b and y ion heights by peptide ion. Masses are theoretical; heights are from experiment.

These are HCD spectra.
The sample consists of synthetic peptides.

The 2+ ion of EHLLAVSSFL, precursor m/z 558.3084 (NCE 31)
132.102 65 y1
267.109 26 b2
279.170 80 y2
380.193 44 b3
493.277 33 b4
564.314 100 b5
663.382 88 b6
750.414 18 b7
837.446 40 b8
984.515 16 b9

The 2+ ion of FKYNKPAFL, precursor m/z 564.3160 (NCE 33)
132.102 13 y1
276.171 52 b2
279.170 47 y2
350.207 3 y3
389.716 1 b6^2
425.235 6 b7^2
439.234 23 b3
447.260 95 y4
490.782 52 y8^2
498.769 7 b8^2
553.277 8 b4
575.355 31 y5
681.372 12 b5
689.398 28 y6
778.425 2 b6
849.462 23 b7
852.461 100 y7
980.556 8 y8
996.530 7 b8

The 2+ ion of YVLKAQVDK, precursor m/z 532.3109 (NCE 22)
147.113 32 y1
262.140 20 y2
263.139 100 b2
344.703 2 y6^2
361.208 6 y3
376.223 17 b3
401.245 76 y7^2
401.745 25 b7^2
450.779 32 y8^2
459.258 3 b8^2
489.267 6 y4
504.318 4 b4
560.304 46 y5
575.355 6 b5
688.399 37 y6
703.414 6 b6
801.483 100 y7
802.482 43 b7
917.509 22 b8

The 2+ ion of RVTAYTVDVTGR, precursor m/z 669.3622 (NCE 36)
175.119 20 y1
232.140 3 y2
333.188 4 y3
428.262 3 b4
432.257 83 y4
591.312 8 y11^2
591.325 8 b5
646.352 3 y6
692.373 13 b6
747.400 11 y7
791.441 11 b7
906.468 100 b8
910.463 12 y8
981.500 8 y9
1005.536 10 b9
1082.548 23 y10
1106.584 3 b10
1163.605 3 b11
1181.616 23 y11

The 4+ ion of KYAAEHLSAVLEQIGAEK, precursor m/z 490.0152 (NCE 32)
147.113 49 y1
259.153 4 y5^2
276.155 9 y2
347.193 7 y3
350.674 6 b6^2
363.203 3 b3
404.214 100 y4
407.216 8 b7^2
434.240 11 b4
450.732 18 b8^2
486.251 85 b9^2
517.298 51 y5
535.785 85 b10^2
563.282 4 b5
592.327 38 b11^2
645.357 22 y6
656.848 22 b12^2
700.341 9 b6
720.878 7 b13^2
774.399 11 y7
813.425 4 b7
833.444 4 y16^2
900.457 5 b8
971.495 13 b9
1070.563 14 b10
1312.690 4 b12

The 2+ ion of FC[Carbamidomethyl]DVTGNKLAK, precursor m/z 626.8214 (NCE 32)
147.113 22 y1
218.150 24 y2
308.106 64 b2
331.234 14 y3
366.224 2 y7^2
415.758 4 y8^2
423.133 91 b3
459.329 10 y4
473.272 5 y9^2
522.202 8 b4
553.287 57 y10^2
573.372 6 y5
623.249 4 b5
630.393 42 y6
680.271 1 b6
731.441 93 y7
794.314 2 b7
830.509 40 y8
922.409 3 b8
945.536 100 y9
1035.493 7 b9
1105.567 12 y10
1106.530 10 b10

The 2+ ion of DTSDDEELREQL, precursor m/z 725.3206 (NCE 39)
132.102 15 y1
217.082 71 b2
260.160 6 y2
419.141 13 b4
534.168 6 b5
545.304 95 y4
658.388 100 y5
667.807 6 y11^2
787.431 66 y6
916.473 61 y7
1031.500 58 y8
1061.438 6 b9
1146.527 34 y9
1233.559 40 y10